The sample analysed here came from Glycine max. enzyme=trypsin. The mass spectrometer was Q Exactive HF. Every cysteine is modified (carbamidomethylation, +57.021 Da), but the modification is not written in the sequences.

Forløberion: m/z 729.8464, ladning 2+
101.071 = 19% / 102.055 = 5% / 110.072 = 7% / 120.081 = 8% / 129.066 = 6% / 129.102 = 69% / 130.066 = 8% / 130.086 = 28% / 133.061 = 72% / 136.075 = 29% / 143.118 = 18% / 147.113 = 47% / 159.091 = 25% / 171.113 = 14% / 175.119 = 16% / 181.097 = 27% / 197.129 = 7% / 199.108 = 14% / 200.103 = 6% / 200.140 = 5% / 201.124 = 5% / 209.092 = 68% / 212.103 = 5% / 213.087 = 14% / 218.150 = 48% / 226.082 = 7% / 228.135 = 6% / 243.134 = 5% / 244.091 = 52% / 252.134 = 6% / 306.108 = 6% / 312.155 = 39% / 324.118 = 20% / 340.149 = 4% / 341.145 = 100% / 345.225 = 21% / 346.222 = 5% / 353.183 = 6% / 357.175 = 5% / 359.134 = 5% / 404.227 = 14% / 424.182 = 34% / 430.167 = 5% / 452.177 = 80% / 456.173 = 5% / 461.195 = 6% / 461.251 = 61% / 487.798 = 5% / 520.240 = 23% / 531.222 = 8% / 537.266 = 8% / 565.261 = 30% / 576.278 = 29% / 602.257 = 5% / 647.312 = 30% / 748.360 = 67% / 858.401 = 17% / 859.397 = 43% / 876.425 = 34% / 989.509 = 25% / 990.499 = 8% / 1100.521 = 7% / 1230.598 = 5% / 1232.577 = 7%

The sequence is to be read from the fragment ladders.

Neutral mass 1457.678 Da (precursor m/z 729.8464, 2+).

y ladder from the C-terminus, baseline water + proton = 19.018:
y1 147.113: +128.095 = K
y2 218.150: +71.037 = A
y3 404.227: +186.077 = W
y4 461.251: +57.024 = G
y5 576.278: +115.027 = D
y6 647.312: +71.034 = A
y7 748.360: +101.048 = T
y8 876.425: +128.065 = Q
y9 989.509: +113.084 = L/I
y11 1232.577: +243.068 = a gap, perhaps D + Q, or E + N
The gap from the last y ion to the whole peptide (MH+) is 226.11, which corresponds to a gap, perhaps E + P

Putting the steps together: [226.11 Da][243.068 Da]LQTADGWAK. This is not a full sequence. Each L may be isoleucine.

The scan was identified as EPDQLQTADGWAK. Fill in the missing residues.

226.11 = EP (calculated 226.095)
243.068 = DQ (calculated 243.086)
Peptide mass: 1457.679 Da (calculated).

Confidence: confident, 99%
Peak assignments:
y1: 147.113
y2: 218.150
y3: 404.227
y4: 461.251
y5: 576.278
y6: 647.312
y7: 748.360
y8: 876.425
y9: 989.509
y11: 1232.577
y1-H2O: 129.102
y1-NH3: 130.086
y2-H2O: 200.140
y2-NH3: 201.124
y8-H2O: 858.401
y8-NH3: 859.397
y10-NH3: 1100.521
b2-H2O: 209.092
b3-H2O: 324.118
b4-H2O: 452.177
b5-H2O: 565.261
a1: 102.055
a2: 199.108
int PD: 213.087
int DQ: 244.091
int PDQ: 341.145
int DQL: 357.175
int DGW: 359.134
Q immonium: 101.071
W immonium: 159.091